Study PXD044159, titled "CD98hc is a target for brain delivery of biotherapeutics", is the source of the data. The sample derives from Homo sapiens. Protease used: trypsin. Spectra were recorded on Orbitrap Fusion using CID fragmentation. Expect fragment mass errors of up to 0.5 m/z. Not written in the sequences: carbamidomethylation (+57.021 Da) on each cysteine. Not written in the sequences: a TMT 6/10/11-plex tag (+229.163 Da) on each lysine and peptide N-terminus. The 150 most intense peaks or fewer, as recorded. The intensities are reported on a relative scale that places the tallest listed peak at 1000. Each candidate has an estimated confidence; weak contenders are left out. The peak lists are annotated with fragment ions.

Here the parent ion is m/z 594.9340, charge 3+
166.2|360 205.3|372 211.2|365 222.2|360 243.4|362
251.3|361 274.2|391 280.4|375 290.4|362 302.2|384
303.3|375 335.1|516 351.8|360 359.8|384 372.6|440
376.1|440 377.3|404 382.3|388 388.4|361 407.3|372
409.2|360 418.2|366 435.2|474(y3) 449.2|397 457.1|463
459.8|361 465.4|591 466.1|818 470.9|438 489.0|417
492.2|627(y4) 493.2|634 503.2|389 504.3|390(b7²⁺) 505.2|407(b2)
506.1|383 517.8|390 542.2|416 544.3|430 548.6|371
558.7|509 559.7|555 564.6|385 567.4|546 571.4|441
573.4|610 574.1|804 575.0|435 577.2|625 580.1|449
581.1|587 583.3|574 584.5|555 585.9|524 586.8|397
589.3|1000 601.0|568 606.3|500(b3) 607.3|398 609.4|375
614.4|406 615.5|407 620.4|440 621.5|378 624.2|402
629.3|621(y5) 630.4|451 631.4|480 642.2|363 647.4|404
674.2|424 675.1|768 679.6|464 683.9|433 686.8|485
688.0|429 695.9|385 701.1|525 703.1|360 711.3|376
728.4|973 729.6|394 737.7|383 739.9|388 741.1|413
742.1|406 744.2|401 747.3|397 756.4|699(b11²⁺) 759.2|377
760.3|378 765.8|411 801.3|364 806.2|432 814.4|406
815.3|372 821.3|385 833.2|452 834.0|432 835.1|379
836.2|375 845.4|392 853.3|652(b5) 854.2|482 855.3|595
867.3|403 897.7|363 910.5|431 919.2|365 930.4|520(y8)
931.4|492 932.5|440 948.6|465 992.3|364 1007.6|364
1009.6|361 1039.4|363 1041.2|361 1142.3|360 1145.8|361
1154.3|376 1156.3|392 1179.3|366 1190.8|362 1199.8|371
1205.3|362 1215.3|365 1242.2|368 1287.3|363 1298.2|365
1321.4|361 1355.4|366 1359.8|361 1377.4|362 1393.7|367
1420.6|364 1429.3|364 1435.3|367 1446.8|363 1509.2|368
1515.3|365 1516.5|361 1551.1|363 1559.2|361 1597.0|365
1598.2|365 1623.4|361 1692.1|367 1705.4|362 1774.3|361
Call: CDTCSPGFHGYPR
Reliability: 0.99
Modified residues: only the fixed ones; Molecular formula: C73[13C]4H112N21[15N]O23S2; Theoretical neutral mass: 1781.7817 Da; Mass error: -0.8 ppm; Share of listed intensity explained: 8%; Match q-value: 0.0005; Source protein: Laminin subunit alpha-5 (LAMA5, O15230); Position in protein: 1561-1573; Taxon: Homo sapiens; Measured neutral mass: 1781.780 Da; Order not fixed by the main ion series: C1-D2, C4-S5, P6-G7, P12-R13